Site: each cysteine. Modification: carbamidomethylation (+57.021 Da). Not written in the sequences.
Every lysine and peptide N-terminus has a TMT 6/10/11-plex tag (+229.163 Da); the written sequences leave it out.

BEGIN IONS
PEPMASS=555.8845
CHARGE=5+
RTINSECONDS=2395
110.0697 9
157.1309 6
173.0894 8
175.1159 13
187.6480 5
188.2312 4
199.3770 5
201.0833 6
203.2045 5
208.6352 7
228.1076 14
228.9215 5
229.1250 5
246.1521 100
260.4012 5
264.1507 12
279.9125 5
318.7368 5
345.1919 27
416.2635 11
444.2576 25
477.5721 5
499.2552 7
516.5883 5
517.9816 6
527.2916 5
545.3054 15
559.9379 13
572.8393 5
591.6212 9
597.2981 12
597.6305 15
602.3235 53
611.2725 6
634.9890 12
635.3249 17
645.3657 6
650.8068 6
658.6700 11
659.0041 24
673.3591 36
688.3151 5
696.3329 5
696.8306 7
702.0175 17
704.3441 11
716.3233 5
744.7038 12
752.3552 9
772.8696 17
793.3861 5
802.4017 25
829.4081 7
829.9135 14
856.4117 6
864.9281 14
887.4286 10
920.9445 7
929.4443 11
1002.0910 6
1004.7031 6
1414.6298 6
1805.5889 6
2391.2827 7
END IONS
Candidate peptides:
1) DVTGAEALLERHQEHRTEIDAR - high
Modified residues: only the fixed ones; Molecular formula: C113[13C]4H192N37[15N]O40; Calculated mass: 2774.4263 Da; Precursor error: -14.4 ppm; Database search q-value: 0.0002; Protein match: Spectrin alpha chain, non-erythrocytic 1 (Sptan1, P16546); Protein positions: 1370-1391; Measured neutral mass: 2774.386 Da
Explained peaks: 110.0697 (imm. H), 173.0894 (int AE-CO), 175.1159 (y1), 201.0833 (int AE), 229.1250 (y2-NH3), 246.1521 (y2), 345.1919 (b1), 416.2635 (a2), 444.2576 (b2), 499.2552 (y8^2), 516.5883 (y12^3), 527.2916 (b3-H2O), 545.3054 (b3), 597.2981 (y14^3), 597.6305 (y14^3+i), 602.3235 (b4), 634.9890 (y15^3), 635.3249 (y15^3+i), 645.3657 (a5), 658.6700 (y16^3), 659.0041 (y16^3+i), 673.3591 (b5), 696.3329 (y11^2), 696.8306 (y11^2+i), 704.3441 (y6), 802.4017 (b6)

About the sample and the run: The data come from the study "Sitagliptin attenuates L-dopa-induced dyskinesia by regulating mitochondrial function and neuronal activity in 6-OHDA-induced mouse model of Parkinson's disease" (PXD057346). This one is from Mus musculus. The study tests whether sitagliptin, an antidiabetic drug, reduces L-dopa-induced dyskinesia in a mouse model of Parkinson's disease made by unilateral 6-OHDA lesion. Lesioned mice received L-dopa with vehicle or with sitagliptin for 11 days, and striatal proteomes were compared by TMT 11-plex labelling with high-pH fractionation. Proteins were digested with trypsin. Acquisition: HCD on Orbitrap Exploris 240.